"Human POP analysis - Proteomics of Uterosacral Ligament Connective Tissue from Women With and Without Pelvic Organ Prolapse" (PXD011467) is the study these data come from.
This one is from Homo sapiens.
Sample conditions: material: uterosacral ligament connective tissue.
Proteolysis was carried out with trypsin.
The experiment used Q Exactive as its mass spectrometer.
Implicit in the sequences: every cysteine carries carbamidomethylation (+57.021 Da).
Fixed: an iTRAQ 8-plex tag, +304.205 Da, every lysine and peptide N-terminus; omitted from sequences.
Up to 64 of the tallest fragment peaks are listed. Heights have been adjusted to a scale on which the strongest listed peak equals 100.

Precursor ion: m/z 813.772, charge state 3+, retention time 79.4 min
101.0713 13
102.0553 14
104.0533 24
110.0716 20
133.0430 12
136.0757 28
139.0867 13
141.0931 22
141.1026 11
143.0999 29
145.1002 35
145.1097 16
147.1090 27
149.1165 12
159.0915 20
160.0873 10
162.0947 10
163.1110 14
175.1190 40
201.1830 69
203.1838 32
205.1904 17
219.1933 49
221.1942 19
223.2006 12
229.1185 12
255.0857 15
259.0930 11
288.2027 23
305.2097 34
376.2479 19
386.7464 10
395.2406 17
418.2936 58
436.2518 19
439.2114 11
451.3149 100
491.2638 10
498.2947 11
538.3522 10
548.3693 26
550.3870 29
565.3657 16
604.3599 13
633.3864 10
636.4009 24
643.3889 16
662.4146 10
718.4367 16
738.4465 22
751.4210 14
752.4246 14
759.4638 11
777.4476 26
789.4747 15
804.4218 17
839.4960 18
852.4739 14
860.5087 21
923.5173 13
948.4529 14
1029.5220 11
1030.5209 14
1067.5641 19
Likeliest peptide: IFASQ(+0.98)ASGFSDALTGMVK
ID confidence: 98%
Mods: deamidation on Q5
Intensity explained: 28%
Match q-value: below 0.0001
Protein match: Collagen alpha-1(XIV) chain (COL14A1, Q05707)
Protein's organism: Homo sapiens
Neutral mass: 2438.294 Da
Peaks accounted for: y1 = 451.3149, b1 = 418.2936, whole tag = 305.2097, y2 = 550.3870, immonium M = 104.0533, b3 = 636.4009, y4 = 738.4465, b8 = 1067.5641, y5 = 839.4960, b2 = 565.3657, b5 = 852.4739, b6 = 923.5173